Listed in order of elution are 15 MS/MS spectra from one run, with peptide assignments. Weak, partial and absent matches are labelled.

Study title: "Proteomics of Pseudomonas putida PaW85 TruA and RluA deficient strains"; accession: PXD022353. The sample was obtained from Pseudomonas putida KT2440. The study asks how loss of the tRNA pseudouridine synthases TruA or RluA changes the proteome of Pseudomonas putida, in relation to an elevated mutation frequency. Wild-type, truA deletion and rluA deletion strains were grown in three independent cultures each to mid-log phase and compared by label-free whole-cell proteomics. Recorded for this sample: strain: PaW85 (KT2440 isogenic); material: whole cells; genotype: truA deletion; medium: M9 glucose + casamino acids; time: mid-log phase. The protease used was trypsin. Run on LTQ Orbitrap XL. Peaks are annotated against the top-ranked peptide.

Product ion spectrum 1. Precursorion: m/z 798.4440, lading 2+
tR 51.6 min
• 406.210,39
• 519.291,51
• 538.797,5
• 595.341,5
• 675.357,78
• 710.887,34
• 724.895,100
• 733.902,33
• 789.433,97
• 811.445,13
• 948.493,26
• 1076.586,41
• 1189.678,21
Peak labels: 406.210 y3 +C(+57.02)VK, 519.291 y4 +L, 811.445 b8, 948.493 b9 +H, 1076.586 b10 +K, 538.797 b10 2+, 1189.678 b11 +L, 595.341 b11 2+, 675.357 b12 2+ +C(+57.02), 724.895 b13 2+ +V, 789.433 parent-NH3 2+
Possible peptides:
- SVSGRLPNHKLC(+57.02)VK via the M+1 peak - 90%
Modified residues: carbamidomethylation on C12; Calculated mass: 1593.8773 Da; Protein match: Large ribosomal subunit protein uL30 (rpmD, Q88QL7)

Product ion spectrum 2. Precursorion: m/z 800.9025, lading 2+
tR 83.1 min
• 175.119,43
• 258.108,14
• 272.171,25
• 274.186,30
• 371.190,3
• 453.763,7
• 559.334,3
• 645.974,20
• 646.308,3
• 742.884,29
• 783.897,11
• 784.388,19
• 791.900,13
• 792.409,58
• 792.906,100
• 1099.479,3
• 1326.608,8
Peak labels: 175.119 y1 +R, 274.186 y2 +V, 559.334 y4 +RE, 742.884 y13 2+, 258.108 b3 +DAA, 371.190 b4 +I, 1326.608 b12
Possible peptides:
- DAAILANC(+57.02)PDREVR via the M+1 peak - 90%
Modified residues: carbamidomethylation on C8; Calculated mass: 1598.7835 Da; Protein match: Pyrroloquinoline-quinone synthase (pqqC, Q88QV6)

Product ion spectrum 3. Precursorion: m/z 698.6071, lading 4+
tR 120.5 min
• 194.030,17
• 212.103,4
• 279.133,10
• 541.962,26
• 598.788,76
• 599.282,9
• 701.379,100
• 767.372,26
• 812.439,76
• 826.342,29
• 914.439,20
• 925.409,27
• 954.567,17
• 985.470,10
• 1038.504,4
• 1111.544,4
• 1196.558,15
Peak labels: 954.567 y8, 812.439 y14 2+, 541.962 y14 3+, 826.342 b8, 925.409 b9 +V, 1038.504 b10 +L
Possible peptides:
- AGSHPDNFVLEPEEADKPIKVDQVR via the M+1 peak - 60%

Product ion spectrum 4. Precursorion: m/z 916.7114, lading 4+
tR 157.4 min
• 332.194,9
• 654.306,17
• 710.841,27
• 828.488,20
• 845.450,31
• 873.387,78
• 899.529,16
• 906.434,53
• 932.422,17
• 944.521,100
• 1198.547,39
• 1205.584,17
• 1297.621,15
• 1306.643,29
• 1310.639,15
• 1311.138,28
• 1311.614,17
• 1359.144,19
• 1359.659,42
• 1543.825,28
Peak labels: 1198.547 y12, 1297.621 y13 +V, 1359.144 y27 2+, 906.434 y27 3+, 845.450 b9, 944.521 b10 +V
Possible peptides:
- GMTGGKVTIVPPAGSPFETQHSAIVGNTC(+57.02)LYGATGGK via the M+3 peak - 60%

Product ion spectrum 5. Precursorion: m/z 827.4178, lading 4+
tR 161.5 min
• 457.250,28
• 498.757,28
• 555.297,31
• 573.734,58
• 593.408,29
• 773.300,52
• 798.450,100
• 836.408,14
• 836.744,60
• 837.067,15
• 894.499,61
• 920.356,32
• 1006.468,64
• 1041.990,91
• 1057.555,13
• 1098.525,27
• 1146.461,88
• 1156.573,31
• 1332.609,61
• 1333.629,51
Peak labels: 798.450 y7, 1006.468 y17 2+, 1041.990 y18 2+ +A, 1098.525 y19 2+ +L, 457.250 b4, 498.757 b9 2+, 555.297 b10 2+ +L, 836.408 b22 3+, 836.744 b22 3+ 13C
Possible peptides:
- RKGDPALEELLAGC(+57.02)YRPQAEHDPVADLQR via the M+2 peak - 60%

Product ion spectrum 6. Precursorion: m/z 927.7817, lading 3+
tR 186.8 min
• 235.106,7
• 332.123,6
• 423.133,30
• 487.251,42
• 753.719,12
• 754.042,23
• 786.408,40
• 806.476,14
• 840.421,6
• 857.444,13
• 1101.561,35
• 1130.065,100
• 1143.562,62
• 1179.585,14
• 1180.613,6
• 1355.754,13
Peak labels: 840.421 y7, 1180.613 y10 +LAR, 1101.561 y19 2+, 1130.065 y20 2+ +G, 1179.585 y21 2+ +V, 423.133 b3 +DFC(+57.02), 235.106 a2
Possible peptides:
- DFC(+57.02)VGPTHEEVITDLARNELSSYK via the M+1 peak - 60%

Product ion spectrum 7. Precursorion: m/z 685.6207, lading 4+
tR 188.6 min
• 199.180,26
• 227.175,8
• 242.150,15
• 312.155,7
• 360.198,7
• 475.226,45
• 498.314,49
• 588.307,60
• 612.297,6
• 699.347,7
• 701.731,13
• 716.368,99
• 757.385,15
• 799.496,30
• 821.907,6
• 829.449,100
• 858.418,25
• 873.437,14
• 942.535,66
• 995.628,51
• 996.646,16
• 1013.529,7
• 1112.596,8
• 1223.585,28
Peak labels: 799.496 y7, 995.628 y9 +PV, 498.314 y9 2+, 757.385 b15 2+, 821.907 b16 2+ +E, 312.155 PVD internal
Possible peptides:
- KVDAGPNGGKLEFEAETPVDPLTLIK via the M+1 peak - 30%
- KVDAGPNGGKIEFEAETPVDPLTLIK via the M+1 peak - 30%
Leucine and isoleucine cannot be told apart here.

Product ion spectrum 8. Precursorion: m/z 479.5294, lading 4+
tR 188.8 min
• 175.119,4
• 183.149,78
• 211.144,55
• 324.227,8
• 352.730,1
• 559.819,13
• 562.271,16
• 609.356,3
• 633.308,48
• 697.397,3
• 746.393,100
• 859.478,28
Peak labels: 175.119 y1 +R, 352.730 y5 2+, 559.819 y9 2+, 609.356 y10 2+ +V, 697.397 b7
Possible peptides:
- ALRPSTAVGELDLFLRR via the M+1 peak - 90%
Modified residues: none; Calculated mass: 1913.0847 Da; Protein match: protein-tyrosine-phosphatase (etp, Q88LM6)

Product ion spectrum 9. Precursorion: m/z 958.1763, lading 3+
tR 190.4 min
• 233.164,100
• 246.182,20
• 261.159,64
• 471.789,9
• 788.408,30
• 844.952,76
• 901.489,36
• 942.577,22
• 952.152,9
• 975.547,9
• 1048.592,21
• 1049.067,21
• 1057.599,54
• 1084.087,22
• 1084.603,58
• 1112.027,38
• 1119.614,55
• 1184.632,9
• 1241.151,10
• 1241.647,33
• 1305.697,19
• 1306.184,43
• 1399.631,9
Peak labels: 246.182 y2 +VK, 942.577 y9, 471.789 y9 2+, 1057.599 y10 +D, 1048.592 y19 2+, 1084.087 y20 2+ +A, 1119.614 y21 2+ +A, 1241.151 y23 2+ +NE, 1305.697 y24 2+ +E, 261.159 b2 +LF, 233.164 a2, 1241.647 y23 2+ 13C
Possible peptides:
- LFENEAAFSHVLELNVDGAKQNVVVK via the M+2 peak - 40%
- LFENEAAFSHVIELNVDGAKQNVVVK via the M+2 peak - 40%
Leucine and isoleucine cannot be told apart here.

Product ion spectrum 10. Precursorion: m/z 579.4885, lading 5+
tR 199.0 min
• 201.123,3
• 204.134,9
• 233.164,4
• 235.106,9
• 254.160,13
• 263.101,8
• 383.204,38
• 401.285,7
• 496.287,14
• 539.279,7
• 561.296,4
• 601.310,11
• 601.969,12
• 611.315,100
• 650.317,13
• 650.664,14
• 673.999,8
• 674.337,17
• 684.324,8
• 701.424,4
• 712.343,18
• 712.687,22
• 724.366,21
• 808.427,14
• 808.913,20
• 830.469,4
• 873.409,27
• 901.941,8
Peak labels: 204.134 y2 +GK, 201.123 y5 3+ +HFI, 808.427 y14 2+, 539.279 y14 3+, 601.310 y15 3+ +W, 650.317 y16 3+ +F, 673.999 y17 3+ +A, 712.343 y18 3+ +D, 254.160 b2 +RP, 383.204 b3 +E, 496.287 b4 +L, 611.315 b5 +D, 873.409 b7 +FD, 235.106 DF-CO internal, 263.101 DF internal, 674.337 y17 3+ 13C
Possible peptides:
- RPELDFDAFWHEGSKAELYHFIGK via the M+1 peak - 90%
Modified residues: none; Calculated mass: 2891.4031 Da; Protein match: Methionine--tRNA ligase (metG, Q88NV7)

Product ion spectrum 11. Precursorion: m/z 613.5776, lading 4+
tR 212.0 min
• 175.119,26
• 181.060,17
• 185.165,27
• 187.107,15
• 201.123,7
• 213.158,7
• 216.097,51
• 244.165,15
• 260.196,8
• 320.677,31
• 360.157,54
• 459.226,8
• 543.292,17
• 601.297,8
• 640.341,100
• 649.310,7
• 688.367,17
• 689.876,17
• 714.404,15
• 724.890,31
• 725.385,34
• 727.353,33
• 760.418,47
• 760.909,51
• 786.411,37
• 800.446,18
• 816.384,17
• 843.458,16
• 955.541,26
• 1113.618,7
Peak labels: 260.196 y2 +LK, 800.446 y7, 1113.618 y10 +ANK, 724.890 y13 2+ +ATY, 760.418 y14 2+ +A, 216.097 b2 +SQ, 816.384 b8, 843.458 y16-H2O 2+, 360.157 PFD internal, 601.297 PFDVAA internal
Possible peptides:
- SQPFDVAALAATYANKSPQDILK via the M+3 peak - 90%
Modified residues: none; Calculated mass: 2447.2696 Da; Protein match: Adenosine 5'-phosphosulfate reductase (cysH, Q88KG2)

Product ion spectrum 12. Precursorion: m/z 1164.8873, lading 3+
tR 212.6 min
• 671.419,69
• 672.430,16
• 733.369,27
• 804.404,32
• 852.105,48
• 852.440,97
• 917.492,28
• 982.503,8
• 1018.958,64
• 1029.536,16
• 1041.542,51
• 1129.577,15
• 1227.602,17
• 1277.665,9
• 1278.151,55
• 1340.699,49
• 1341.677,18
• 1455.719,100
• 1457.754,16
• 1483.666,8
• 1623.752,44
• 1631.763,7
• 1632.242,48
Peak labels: 733.369 y6, 804.404 y7 +A, 917.492 y8 +L, 1483.666 y12, 1018.958 y18 2+, 1041.542 b9, 1227.602 b10 +W, 1340.699 b11 +I, 1455.719 b12 +D
Possible peptides:
- ETIRGDQIQWIDPGQAEAC(+57.02)DQYLAAMDQLR via the M+1 peak - 90%
Modified residues: carbamidomethylation on C19; Calculated mass: 3490.6246 Da; Protein match: Fe2OG dioxygenase domain-containing protein (PP_5159, Q88CM1)

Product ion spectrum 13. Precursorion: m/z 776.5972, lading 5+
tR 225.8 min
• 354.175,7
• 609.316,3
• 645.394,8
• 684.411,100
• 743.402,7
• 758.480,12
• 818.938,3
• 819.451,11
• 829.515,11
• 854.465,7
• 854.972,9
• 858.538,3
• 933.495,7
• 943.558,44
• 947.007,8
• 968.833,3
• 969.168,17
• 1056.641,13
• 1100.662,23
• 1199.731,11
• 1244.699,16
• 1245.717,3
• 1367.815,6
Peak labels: 645.394 y6, 758.480 y7 +L, 829.515 y8 +A, 943.558 y9 +N, 1056.641 y10 +I, 1244.699 y12 +GM, 968.833 y28 3+, 969.168 y28 3+ 13C
Possible peptides:
- TLIEQC(+57.02)DIPVFHDDQHGTAIVTAAGMINALEIAGKK via the M+2 peak - 50%

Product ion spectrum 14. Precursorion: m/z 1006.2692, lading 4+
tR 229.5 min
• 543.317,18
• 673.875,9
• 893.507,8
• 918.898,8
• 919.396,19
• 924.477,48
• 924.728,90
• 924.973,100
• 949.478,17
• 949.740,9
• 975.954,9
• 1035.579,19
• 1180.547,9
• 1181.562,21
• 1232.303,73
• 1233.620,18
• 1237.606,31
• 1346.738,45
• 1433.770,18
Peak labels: 893.507 y7, 1346.738 y11, 673.875 y11 2+, 1433.770 y12 +S, 1035.579 y18 2+, 918.898 b15 2+, 1180.547 b20 2+, 919.396 b15 2+ 13C
Possible peptides:
- ESSYLTREELFDNDHIPVDVLISPEQVVTNYIKR via the M+3 peak - 55%

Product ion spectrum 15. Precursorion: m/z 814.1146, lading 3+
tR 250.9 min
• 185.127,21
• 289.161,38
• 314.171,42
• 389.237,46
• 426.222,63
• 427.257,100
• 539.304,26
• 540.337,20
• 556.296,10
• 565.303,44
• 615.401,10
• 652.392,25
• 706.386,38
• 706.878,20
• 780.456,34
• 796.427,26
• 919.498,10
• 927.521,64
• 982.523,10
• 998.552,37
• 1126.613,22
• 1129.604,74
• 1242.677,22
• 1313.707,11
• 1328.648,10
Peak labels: 289.161 y3 +GGR, 426.222 y4 +H, 539.304 y5 +I, 652.392 y6 +L, 780.456 y7 +Q, 927.521 y8 +F, 998.552 y9 +A, 1126.613 y10 +Q, 982.523 b10, 1129.604 b11 +F, 565.303 b11 2+, 1242.677 b12 +I, 1313.707 b13 +A, 556.296 b11-H2O 2+, 185.127 IA internal
Possible peptides:
- LGAGGIREVEFIAQAFQLIHGGR via the M+1 peak - 99%
Modified residues: none; Calculated mass: 2438.3183 Da; Protein match: Bifunctional glutamine synthetase adenylyltransferase/adenylyl-removing enzyme (glnE, Q88QZ4)